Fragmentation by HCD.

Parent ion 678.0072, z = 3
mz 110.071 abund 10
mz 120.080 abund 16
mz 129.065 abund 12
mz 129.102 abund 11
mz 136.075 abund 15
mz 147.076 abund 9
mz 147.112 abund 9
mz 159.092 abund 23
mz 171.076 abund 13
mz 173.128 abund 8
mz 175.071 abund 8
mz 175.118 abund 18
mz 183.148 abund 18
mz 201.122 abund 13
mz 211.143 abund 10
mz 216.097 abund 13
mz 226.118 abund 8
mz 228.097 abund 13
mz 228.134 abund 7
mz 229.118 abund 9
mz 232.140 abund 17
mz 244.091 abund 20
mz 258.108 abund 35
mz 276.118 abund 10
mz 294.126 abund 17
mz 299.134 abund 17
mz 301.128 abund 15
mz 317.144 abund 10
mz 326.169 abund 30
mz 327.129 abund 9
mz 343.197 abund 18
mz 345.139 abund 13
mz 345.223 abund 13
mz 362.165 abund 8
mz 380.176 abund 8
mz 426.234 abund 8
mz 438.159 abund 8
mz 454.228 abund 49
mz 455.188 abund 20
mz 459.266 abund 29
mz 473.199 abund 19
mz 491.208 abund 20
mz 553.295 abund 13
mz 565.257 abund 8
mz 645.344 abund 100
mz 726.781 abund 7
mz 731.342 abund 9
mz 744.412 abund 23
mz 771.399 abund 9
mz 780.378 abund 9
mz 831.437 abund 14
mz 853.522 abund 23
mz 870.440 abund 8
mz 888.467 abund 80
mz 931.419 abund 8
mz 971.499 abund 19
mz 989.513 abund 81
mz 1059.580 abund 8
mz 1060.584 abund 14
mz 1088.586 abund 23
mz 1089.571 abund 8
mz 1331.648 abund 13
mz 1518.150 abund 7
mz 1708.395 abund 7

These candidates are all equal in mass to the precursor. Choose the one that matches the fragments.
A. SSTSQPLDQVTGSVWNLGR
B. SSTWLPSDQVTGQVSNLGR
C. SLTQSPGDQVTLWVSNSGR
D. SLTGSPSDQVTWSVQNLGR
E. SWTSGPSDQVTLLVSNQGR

Pick A, SSTSQPLDQVTGSVWNLGR.

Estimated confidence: near certain
Identified fragments:
a2 147.076
immonium W 159.092
VT-28 internal 173.128
b2 175.071
y1 175.118
PL-28 internal 183.148
VT internal 201.122
PL internal 211.143
SQ internal 216.097
QP internal 226.118
QV internal 228.134
LD internal 229.118
y2 232.140
DQ internal 244.091
b3-18 258.108
b3 276.118
TSQ-18 internal 299.134
WN internal 301.128
TSQ internal 317.144
PLD internal 326.169
b4-18 345.139
y3 345.223
SQPL internal 426.234
QPLD internal 454.228
y4 459.266
b5-18 473.199
b5 491.208
PLDQV internal 553.295
y5 645.344
y6 744.412
y14^2+ 771.399
y7 831.437
y16-17^2+ 870.440
y8 888.467
y9-18 971.499
y9 989.513
y10 1088.586